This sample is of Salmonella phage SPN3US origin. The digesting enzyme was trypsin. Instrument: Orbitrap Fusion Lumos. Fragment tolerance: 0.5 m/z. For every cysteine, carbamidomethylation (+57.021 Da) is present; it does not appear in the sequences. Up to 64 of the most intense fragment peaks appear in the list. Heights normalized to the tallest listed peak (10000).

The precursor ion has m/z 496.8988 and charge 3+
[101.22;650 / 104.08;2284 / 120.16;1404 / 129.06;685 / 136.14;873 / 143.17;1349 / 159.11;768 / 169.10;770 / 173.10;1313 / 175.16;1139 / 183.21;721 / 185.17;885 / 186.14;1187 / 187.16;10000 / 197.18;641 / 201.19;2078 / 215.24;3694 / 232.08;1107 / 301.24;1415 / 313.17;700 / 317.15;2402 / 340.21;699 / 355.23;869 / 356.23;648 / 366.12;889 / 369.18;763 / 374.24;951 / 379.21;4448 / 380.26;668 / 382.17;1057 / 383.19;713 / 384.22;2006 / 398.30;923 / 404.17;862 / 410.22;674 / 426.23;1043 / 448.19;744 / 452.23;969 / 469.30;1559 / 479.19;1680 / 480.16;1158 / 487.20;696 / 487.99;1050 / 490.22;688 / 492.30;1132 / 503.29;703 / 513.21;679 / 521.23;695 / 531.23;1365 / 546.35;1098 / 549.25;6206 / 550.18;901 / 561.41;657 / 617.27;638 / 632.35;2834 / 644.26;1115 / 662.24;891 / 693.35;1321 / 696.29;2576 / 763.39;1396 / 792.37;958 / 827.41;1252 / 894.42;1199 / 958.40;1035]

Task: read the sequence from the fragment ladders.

The precursor at m/z 496.8988 with charge 3+ has a neutral mass of 1487.675 Da.

Starting from water plus a proton (19.018), the y series reads from the C-terminus:
y1 175.16: +156.14 = R
y2 232.08: +56.92 = G
y3 379.21: +147.13 = F
y4 492.30: +113.09 = L/I
y5 549.25: +56.95 = G
y6 696.29: +147.04 = perhaps F, or M(+15.99)
y7 827.41: +131.12 = M
y8 958.40: +130.99 = M
End of the y ladder to MH+: 530.28 = a stretch of undetermined residues

The b-ion series, read from the N-terminus, with a start of 1.007 (one proton):
b2 215.24: +214.23 = tentatively D + V, or L/I + T, order unknown
b? 531.23: +315.99 = tentatively C(+57.02) + R, order unknown
b? 662.24: +131.01 = M

These singly charged ions give only part of the sequence: <214.23><315.99>MM<147.04>GLFGR. L = Leu or Ile.

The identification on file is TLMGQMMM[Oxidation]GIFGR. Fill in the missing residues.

TL weighs 214.132, for the gap of 214.23.
MGQ weighs 316.121, for the gap of 315.99.
M[Oxidation] weighs 147.035, for the gap of 147.04.
Whole peptide: calculated 1487.676 Da, measured 1487.675.

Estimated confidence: probable, 95%
Interpreted peaks: 104.08 [imm. M], 120.16 [imm. F], 175.16 [y1], 187.16 [a2], 197.18 [b2-H2O], 215.24 [b2], 232.08 [y2], 379.21 [y3], 380.26 [y3 iso1], 490.22 [b9-H2O^2], 492.30 [y4], 503.29 [a5], 513.21 [b5-H2O], 531.23 [b5], 549.25 [y5], 550.18 [y5 iso1], 644.26 [b6-H2O], 662.24 [b6], 696.29 [y6], 827.41 [y7], 958.40 [y8]